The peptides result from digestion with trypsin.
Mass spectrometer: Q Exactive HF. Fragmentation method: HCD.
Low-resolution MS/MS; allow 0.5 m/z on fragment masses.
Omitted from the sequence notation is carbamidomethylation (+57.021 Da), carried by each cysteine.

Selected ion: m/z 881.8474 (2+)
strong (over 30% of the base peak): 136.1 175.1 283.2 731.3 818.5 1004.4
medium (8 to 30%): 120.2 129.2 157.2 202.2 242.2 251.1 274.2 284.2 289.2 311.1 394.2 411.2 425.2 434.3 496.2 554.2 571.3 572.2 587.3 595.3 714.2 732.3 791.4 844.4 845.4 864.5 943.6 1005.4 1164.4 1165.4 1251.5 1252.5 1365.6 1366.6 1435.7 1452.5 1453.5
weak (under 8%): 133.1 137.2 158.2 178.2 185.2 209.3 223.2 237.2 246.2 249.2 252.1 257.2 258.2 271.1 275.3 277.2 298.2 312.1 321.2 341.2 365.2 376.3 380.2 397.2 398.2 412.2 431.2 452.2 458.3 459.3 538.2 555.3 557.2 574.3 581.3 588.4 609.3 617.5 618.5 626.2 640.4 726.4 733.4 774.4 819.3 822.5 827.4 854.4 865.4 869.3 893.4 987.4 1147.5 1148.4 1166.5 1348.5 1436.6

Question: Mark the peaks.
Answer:
imm(Y): 136.1
y1-H2O: 157.2
y1: 175.1
y2-NH3: 257.2
y2: 274.2
a2: 283.2
b2: 311.1
b3-H2O: 380.2
y3-NH3: 394.2
b3: 398.2
y3: 411.2
y3 13C: 412.2
y4-NH3: 554.2
y4: 571.3
y4 13C: 572.2
b5-H2O: 581.3
y5-NH3: 714.2
y5: 731.3
y5 13C: 732.3
y6-NH3: 827.4
y6: 844.4
y6 13C: 845.4
y7-NH3: 987.4
y7: 1004.4
y7 13C: 1005.4
y8-NH3: 1147.5
y8-NH3 13C: 1148.4
y8: 1164.4
y8 13C: 1165.4
y9: 1251.5
y9 13C: 1252.5
y10-NH3: 1348.5
y10: 1365.6
y10 13C: 1366.6
y11: 1452.5
y11 13C: 1453.5

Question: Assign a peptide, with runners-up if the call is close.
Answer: FYSNSCCLCCHVR
Conf.: 99%

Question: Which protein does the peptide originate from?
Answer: Lysosomal-associated transmembrane protein 4B (LAPTM4B, Q86VI4), residues 101 to 113.